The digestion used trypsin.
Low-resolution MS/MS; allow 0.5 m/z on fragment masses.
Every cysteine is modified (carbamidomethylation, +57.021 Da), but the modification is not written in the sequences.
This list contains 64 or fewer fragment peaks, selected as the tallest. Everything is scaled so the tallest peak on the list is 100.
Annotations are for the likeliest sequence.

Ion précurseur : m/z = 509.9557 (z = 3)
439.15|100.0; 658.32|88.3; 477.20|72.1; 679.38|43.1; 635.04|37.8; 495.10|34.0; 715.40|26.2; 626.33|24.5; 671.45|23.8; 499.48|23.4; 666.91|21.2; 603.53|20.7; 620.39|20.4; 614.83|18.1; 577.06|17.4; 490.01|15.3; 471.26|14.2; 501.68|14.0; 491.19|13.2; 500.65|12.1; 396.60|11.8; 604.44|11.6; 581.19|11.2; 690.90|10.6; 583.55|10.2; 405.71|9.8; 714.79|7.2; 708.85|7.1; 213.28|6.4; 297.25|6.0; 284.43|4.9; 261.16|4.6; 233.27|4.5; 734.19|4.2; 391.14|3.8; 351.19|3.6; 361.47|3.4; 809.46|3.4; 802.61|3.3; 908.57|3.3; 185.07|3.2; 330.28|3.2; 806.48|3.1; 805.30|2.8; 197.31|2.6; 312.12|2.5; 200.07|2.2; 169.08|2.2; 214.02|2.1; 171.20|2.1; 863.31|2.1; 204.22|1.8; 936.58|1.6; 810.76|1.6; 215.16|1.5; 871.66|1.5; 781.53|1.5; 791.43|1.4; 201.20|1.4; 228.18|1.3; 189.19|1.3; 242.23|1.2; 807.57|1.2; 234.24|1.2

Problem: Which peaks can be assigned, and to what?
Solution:
a2 169.08
b2 197.31
y4(2+) 261.16
b4 351.19
b8-H2O(2+) or b8-NH3(2+) 396.60
b8(2+) 405.71
y13(3+) 477.20
y5 620.39
b12(2+) 635.04
y7 806.48
y7+i 807.57
b8 809.46
b9 908.57

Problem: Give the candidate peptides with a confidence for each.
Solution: VPGPKQDSVVNFLK [very high]